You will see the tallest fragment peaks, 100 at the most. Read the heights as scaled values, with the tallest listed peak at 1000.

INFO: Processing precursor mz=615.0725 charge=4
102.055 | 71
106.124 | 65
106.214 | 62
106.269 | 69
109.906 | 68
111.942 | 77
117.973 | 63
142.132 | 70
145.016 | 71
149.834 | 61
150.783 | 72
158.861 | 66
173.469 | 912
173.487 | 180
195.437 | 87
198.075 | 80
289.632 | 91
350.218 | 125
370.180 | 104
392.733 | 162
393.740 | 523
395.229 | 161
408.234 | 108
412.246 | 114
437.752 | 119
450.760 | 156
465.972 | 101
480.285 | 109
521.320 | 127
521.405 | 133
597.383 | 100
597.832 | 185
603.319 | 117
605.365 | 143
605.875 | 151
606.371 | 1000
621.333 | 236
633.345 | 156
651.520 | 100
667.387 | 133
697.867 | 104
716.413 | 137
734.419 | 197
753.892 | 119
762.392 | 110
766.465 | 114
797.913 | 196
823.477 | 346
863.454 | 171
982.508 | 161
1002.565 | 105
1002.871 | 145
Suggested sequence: VHLPSSIEAEEAEEIGVEHLLR
Estimated confidence: 99%
Formula: C107H173N29O37
Calculated monoisotopic mass: 2456.2547 Da
Precursor error: +2.5 ppm
Explained intensity: 31%
Backbone bonds with an ion: 11 of 21
From protein: 19S proteasome regulatory subunit Rpn8 (rpn8, B6JWI6)
Residues: 82-103
Organism: Schizosaccharomyces japonicus
Labelled peaks:
y5: 667.387
y6: 766.465
y7: 823.477
y7++: 412.246
y10++: 597.832
y11++: 633.345
y12++: 697.867
y13++: 762.392
y14++: 797.913
b3: 350.218
b6: 621.333
b7: 734.419
b8: 863.454
y4-NH3: 521.320
b6-H2O: 603.319
b7-H2O: 716.413
immonium E: 102.055

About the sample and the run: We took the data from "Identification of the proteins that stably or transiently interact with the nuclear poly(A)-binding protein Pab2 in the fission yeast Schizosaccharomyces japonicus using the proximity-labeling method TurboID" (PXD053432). The sample is from Schizosaccharomyces japonicus. Sample details: material: vegetative cells; genotype: Pab2-TurboID fusion; treatment: bait: Pab2-TurboID proximity labeling; extract: streptavidin enrichment of biotinylated proteins. Peptides were produced with trypsin as the protease. Fragment spectra were generated by HCD and measured on Orbitrap Fusion.